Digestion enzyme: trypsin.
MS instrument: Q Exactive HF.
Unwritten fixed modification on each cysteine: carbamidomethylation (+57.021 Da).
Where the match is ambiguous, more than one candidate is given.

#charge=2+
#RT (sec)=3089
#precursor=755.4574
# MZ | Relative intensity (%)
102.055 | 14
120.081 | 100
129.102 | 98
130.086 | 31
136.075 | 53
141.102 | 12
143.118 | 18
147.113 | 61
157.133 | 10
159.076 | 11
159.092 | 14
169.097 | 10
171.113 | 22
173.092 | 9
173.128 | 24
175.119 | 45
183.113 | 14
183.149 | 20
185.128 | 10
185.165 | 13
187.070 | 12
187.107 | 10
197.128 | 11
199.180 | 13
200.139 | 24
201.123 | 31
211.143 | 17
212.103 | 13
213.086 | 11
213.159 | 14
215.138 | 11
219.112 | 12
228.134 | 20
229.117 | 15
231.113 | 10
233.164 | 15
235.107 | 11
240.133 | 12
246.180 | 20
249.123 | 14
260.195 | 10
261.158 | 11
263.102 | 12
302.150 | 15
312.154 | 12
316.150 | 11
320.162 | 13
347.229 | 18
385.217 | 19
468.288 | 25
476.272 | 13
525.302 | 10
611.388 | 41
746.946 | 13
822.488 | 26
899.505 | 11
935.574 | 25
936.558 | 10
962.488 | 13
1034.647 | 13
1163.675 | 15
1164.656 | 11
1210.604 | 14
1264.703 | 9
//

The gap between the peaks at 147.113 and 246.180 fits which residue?
The separation is 99.067, consistent with valine (V) at residue mass 99.068.

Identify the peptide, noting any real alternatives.
RLDLIPNLVETVK
Confidence in the match: 99%

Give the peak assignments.
102.055: immonium E | 129.102: y1-H2O | 130.086: y1-NH3 | 147.113: y1 | 246.180: y2 | 347.229: y3 | 385.217: b3 | 468.288: b8^2+ | 476.272: y4 | 611.388: b5 | 746.946: p-NH3^2+ | 822.488: b7 | 899.505: y8 | 935.574: b8 | 1034.647: b9 | 1163.675: b10 | 1264.703: b11